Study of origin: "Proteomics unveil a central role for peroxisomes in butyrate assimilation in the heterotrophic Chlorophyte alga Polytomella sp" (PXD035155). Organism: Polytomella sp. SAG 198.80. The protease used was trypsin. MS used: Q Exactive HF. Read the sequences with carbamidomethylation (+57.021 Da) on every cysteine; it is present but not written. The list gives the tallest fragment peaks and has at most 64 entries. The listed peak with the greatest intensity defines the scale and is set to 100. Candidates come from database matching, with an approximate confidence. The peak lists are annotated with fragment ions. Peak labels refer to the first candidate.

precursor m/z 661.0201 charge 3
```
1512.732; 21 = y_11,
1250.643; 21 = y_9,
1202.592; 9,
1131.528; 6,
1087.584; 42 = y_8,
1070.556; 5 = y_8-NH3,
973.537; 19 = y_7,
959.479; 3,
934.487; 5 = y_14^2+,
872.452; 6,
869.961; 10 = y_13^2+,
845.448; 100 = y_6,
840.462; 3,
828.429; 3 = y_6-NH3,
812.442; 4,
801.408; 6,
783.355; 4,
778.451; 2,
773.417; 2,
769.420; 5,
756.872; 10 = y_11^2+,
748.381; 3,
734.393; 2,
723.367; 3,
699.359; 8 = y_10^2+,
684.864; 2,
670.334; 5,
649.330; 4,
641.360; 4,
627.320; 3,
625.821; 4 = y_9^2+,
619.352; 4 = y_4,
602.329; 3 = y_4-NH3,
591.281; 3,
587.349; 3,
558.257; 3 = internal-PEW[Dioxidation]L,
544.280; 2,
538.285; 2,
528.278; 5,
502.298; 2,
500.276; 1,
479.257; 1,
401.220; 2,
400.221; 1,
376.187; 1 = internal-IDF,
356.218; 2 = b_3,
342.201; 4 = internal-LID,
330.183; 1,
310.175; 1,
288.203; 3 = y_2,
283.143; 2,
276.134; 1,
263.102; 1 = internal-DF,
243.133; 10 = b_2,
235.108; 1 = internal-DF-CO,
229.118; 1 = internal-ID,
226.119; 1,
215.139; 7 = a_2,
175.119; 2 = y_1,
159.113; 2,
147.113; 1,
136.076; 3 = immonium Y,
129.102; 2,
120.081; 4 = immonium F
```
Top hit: LELIDFYNKPEW[Dioxidation]LIR (90%)
Modifications: dioxidation on W12 | Calculated monoisotopic mass: 1980.0357 Da | Precursor mass error: +1.4 ppm | Backbone bonds with an ion: 12 of 14 | Protein: GST C-terminal domain-containing protein (PPAR00522_LOCUS1047, A0A7S0UPD7) | Position in protein: 77-91